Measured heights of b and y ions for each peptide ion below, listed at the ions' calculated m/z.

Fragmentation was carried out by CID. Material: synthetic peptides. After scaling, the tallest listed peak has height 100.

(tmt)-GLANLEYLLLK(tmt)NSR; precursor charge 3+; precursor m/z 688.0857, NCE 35
287.192 5 b1
367.230 3 y4²⁺
376.194 10 y3
400.276 13 b2
423.772 8 y5²⁺
471.313 18 b3
480.314 18 y6²⁺
536.856 10 y7²⁺
585.356 38 b4
618.387 100 y8²⁺
698.440 21 b5
733.452 23 y4
739.451 8 y10²⁺
796.472 13 y11²⁺
827.482 90 b6
831.991 28 y12²⁺
844.032 41 b11²⁺
846.536 28 y5
888.533 18 y13²⁺
901.053 10 b12²⁺
944.569 59 b13²⁺
959.620 26 y6
990.546 36 b7
1072.704 13 y7
1103.630 21 b8
1216.714 8 b9
1235.767 5 y8
1329.798 3 b10
1364.810 5 y9

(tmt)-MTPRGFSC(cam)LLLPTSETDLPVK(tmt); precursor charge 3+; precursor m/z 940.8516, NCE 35
343.244 1 y4²⁺
376.276 21 y1
462.258 2 b2
475.344 3 y2
515.803 2 y7²⁺
572.397 66 y3
583.786 4 b8²⁺
609.843 2 y9²⁺
640.328 18 b9²⁺
658.369 19 y10²⁺
685.481 44 y4
696.870 71 b10²⁺
714.911 1 y11²⁺
715.412 5 b4
753.412 100 b11²⁺
800.508 10 y5
801.939 9 b12²⁺
827.995 2 y13²⁺
852.462 14 b13²⁺
895.978 14 b14²⁺
901.556 20 y6
908.010 4 y14²⁺
919.502 48 b6
951.526 3 y15²⁺
960.500 19 b15²⁺
1011.023 13 b16²⁺
1030.598 10 y7
1053.571 2 y17²⁺
1068.537 63 b17²⁺
1117.630 9 y8
1125.079 56 b18²⁺
1166.565 2 b8
1173.605 5 b19²⁺
1180.148 7 y19²⁺
1218.678 3 y9
1223.140 10 b20²⁺
1230.672 2 y20²⁺
1279.649 2 b9
1315.731 58 y10
1392.733 10 b10
1428.815 4 y11
1505.817 37 b11
1541.899 2 y12
1703.917 1 b13

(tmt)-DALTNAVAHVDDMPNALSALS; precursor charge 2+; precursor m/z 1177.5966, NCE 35
345.197 5 b1
416.234 3 b2
529.318 7 b3
611.343 7 b10²⁺
630.366 5 b4
668.857 8 b11²⁺
685.324 3 y13²⁺
726.370 27 b12²⁺
744.409 12 b5
770.377 1 y15²⁺
772.420 12 y8
791.890 32 b13²⁺
815.446 28 b6
840.417 6 b14²⁺
897.438 24 b15²⁺
903.460 9 y9
913.441 6 y18²⁺
914.514 54 b7
932.957 97 b16²⁺
969.983 1 y19²⁺
985.552 50 b8
989.499 100 b17²⁺
1005.502 2 y20²⁺
1018.487 3 y10
1033.015 35 b18²⁺
1068.533 40 b19²⁺
1122.610 35 b9
1125.075 46 b20²⁺
1133.514 8 y11
1221.679 23 b10
1232.583 2 y12
1336.706 26 b11
1369.642 15 y13
1440.679 14 y14
1451.733 54 b12
1539.747 3 y15
1582.773 55 b13
1610.784 2 y16
1724.827 2 y17
1793.869 2 b15
1825.875 3 y18
1864.906 2 b16

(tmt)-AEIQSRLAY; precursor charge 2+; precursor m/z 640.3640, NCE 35
182.081 1 y1
253.118 6 y2
301.207 14 b1
366.202 1 y3
430.250 44 b2
457.766 72 b6²⁺
490.264 2 y8²⁺
514.309 35 b7²⁺
522.303 3 y4
543.334 24 b3
549.827 100 b8²⁺
609.336 10 y5
671.393 44 b4
737.394 11 y6
758.425 10 b5
850.478 44 y7
914.526 1 b6
979.521 24 y8
1098.647 2 b8

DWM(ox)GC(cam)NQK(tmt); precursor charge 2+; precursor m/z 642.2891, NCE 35
302.114 5 b2
376.276 50 y1
389.708 2 y4²⁺
418.218 5 y5²⁺
449.149 13 b3
491.736 100 y6²⁺
504.334 28 y2
506.170 8 b4
584.776 31 y7²⁺
618.377 36 y3
666.201 11 b5
778.408 11 y4
780.244 13 b6
835.429 75 y5
908.303 19 b7
982.465 7 y6

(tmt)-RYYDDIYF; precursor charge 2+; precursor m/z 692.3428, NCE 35
329.150 6 y2
386.271 1 b1
414.216 27 b4²⁺
471.730 100 b5²⁺
528.272 22 b6²⁺
609.803 45 b7²⁺
712.398 1 b3
827.425 3 b4
942.452 8 b5
1055.536 14 b6
1218.599 3 b7